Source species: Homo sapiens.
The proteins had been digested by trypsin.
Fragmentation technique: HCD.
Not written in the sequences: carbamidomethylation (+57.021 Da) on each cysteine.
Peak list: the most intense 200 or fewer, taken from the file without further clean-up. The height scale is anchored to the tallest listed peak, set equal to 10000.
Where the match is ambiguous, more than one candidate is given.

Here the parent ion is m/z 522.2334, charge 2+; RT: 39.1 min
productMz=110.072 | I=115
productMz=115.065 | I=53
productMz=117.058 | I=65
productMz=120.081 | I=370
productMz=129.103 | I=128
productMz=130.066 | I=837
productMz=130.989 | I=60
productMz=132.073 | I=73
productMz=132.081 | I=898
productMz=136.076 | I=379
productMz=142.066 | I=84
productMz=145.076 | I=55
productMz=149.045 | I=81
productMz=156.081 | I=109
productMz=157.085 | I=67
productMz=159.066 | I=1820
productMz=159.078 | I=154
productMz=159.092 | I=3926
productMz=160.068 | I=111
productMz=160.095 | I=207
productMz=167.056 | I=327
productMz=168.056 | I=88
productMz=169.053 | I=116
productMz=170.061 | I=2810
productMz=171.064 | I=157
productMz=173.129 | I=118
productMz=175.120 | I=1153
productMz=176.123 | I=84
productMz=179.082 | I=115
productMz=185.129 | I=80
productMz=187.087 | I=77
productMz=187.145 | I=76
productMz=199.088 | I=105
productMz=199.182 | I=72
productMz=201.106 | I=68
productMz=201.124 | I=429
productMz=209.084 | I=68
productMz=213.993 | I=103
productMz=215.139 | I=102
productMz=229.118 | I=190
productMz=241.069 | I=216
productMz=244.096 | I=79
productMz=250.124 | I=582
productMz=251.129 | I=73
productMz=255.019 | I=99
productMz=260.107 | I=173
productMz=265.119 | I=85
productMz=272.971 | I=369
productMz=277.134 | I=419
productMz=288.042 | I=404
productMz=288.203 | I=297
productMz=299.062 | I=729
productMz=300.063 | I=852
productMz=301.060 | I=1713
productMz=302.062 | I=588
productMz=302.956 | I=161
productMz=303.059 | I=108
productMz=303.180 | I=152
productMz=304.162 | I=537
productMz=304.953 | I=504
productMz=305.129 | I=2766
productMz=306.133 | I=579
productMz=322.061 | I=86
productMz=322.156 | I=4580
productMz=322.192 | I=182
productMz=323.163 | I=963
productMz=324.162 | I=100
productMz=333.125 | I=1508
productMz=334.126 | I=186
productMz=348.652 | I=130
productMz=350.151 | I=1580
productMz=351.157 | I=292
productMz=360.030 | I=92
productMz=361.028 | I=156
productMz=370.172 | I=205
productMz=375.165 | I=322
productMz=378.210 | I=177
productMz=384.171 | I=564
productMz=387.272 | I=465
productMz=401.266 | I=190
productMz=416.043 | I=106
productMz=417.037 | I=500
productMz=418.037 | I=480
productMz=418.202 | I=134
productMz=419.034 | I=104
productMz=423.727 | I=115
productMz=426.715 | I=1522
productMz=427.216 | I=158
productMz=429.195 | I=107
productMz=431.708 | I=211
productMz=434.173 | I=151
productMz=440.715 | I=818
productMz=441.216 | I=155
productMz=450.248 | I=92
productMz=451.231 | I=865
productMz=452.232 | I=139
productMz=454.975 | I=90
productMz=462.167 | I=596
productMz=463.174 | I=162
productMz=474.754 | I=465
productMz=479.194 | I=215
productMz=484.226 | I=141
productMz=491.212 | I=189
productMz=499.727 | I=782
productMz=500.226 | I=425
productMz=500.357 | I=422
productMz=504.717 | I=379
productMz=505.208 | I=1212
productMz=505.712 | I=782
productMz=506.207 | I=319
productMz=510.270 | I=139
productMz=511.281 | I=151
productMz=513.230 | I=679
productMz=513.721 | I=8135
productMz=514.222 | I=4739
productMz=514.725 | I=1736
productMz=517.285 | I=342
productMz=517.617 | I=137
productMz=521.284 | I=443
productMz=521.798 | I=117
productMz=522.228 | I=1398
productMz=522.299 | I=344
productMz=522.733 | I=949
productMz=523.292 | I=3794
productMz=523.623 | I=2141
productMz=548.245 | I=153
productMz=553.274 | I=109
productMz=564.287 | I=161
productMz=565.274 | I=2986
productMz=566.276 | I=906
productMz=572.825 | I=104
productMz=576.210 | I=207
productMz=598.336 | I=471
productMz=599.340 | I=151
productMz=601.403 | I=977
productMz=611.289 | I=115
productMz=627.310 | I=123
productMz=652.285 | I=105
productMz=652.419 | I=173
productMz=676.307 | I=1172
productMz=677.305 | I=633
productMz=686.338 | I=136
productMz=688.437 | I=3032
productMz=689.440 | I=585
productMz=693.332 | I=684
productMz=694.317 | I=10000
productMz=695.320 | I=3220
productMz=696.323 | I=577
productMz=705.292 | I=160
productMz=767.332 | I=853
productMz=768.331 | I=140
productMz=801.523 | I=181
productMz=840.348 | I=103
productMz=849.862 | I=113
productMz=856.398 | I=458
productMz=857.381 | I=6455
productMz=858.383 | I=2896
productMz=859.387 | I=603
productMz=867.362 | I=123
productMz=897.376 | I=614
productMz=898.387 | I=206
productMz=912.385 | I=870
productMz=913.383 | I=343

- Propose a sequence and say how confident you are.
  WYENFQ(deam)R - 99%

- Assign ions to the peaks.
  F immonium = 120.081 | Y immonium = 136.076 | W immonium = 159.092 | W immonium isotope = 160.095 | y1 = 175.120 | y1 isotope = 176.123 | y2 = 304.162 | a2 = 322.156 | b2 = 350.151 | b2 isotope = 351.157 | y6++ = 429.195 | y3 = 451.231 | y3 isotope = 452.232 | b3 = 479.194 | prec-H2O++ = 513.230 | prec-NH3++ = 513.721 | prec-NH3++ isotope = 514.222 | prec-NH3++ 2nd isotope = 514.725 | y4-NH3 = 548.245 | y4 = 565.274 | y4 isotope = 566.276 | b4-NH3 = 576.210 | y5-H2O = 676.307 | y5-H2O isotope = 677.305 | y5 = 694.317 | y5 isotope = 695.320 | y5 2nd isotope = 696.323 | y6-NH3 = 840.348 | y6 = 857.381 | y6 isotope = 858.383 | y6 2nd isotope = 859.387

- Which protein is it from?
  Protein Hikeshi (HIKESHI, Q53FT3), residues 180 to 186.